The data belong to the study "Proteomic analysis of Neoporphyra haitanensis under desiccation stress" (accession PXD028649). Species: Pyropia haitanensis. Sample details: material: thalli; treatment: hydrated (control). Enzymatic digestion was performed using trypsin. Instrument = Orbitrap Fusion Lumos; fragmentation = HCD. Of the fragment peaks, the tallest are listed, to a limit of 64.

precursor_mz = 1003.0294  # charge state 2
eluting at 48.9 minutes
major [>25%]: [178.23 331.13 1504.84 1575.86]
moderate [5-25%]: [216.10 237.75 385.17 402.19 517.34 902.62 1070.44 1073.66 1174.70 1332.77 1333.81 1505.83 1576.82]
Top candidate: TNDVAGDGTTTATVLASAIVK
P(correct): 90%
Modifications: none
Formula: C84H145N23O33
Calculated mass: 2004.0375 Da
Precursor neutral mass: 2004.044 Da
Matched peaks:
b2: 216.10
b3: 331.13
y5: 517.34
y11: 1073.66
y12: 1174.70
y14: 1332.77
y16: 1504.84
y17: 1575.86